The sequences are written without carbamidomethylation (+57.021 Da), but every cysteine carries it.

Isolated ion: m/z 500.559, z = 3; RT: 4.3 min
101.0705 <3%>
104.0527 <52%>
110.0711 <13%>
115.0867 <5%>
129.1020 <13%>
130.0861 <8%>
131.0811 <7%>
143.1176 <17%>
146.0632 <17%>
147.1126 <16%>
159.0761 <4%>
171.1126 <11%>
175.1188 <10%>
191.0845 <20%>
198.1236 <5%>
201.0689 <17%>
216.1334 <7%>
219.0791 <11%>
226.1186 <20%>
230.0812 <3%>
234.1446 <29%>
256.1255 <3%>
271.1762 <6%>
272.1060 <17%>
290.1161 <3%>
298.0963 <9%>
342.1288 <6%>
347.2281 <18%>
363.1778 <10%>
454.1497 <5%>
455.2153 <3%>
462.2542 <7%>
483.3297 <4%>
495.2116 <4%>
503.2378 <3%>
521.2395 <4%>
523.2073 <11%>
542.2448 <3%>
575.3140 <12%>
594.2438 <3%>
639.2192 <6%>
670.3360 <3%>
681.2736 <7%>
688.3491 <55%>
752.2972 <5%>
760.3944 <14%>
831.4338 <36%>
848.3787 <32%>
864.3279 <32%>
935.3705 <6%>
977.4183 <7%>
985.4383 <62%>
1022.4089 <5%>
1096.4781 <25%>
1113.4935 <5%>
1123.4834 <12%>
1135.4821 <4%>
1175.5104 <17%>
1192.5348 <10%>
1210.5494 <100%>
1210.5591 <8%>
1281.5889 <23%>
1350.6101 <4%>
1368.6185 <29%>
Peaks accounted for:
1210.55	y10
985.44	y8
688.35	y6
104.05	Imm-M
848.38	y7
234.14	y2
1368.62	y12
1096.48	y9-NH3
1281.59	y11
226.12	int PQ
191.08	a2
347.23	y3
272.11	b3-H2O
201.07	b2-H2O
147.11	y1
129.10	y1-H2O
110.07	Imm-H
523.21	int PQHC
219.08	b2
1192.53	y10-H2O
363.18	int PQH
298.10	int HC
130.09	y1-NH3
462.25	y4
216.13	y2-H2O
131.08	int SA-CO
342.13	int PED
198.12	int PQ-CO
1113.49	y9
1350.61	y12-H2O
159.08	int SA
101.07	Imm-Q
670.34	y6-H2O
455.22	int PEDI
290.12	b3
542.24	int PEDIS
Likeliest peptide: MSAPQHCPEDISK
Est. probability: 99%
Other contenders: nothing close
PTMs: only the fixed ones
Calculated monoisotopic mass: 1498.6544 Da
Bonds covered: 11 of 12
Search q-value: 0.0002
Residues whose order the peaks leave open: P8-E9

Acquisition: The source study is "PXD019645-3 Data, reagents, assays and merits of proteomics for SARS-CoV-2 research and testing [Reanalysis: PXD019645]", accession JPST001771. Conditions of this sample: material: cells. Enzymatic digestion was performed using trypsin. Spectra from Orbitrap Fusion Lumos.